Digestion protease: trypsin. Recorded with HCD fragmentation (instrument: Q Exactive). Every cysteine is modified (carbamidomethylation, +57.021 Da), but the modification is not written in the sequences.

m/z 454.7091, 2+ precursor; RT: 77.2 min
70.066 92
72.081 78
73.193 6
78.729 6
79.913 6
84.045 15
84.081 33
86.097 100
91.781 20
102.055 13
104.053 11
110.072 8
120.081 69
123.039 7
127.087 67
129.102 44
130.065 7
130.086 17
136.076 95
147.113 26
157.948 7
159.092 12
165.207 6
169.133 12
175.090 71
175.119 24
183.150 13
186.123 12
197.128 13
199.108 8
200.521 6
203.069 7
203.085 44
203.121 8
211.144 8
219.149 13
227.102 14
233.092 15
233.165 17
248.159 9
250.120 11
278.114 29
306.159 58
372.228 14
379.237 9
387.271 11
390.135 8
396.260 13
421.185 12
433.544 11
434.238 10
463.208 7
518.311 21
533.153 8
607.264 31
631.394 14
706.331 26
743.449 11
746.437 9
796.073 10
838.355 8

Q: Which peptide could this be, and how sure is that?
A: AMVWDMR - 99%

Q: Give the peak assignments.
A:
| m/z | ion |
|---|---|
| 72.081 | immonium V |
| 175.090 | a2 |
| 306.159 | y2 |
| 203.085 | b2 |
| 607.264 | y4 |
| 706.331 | y5 |
| 175.119 | y1 |
| 159.092 | immonium W |
| 421.185 | y3 |
| 104.053 | immonium M |

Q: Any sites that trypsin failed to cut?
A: Missed cleavages: none.

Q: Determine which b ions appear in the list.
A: b2.

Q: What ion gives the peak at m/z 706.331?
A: mz=706.331; ion=y5; description=the last 5 residues (VWDMR), charge 1+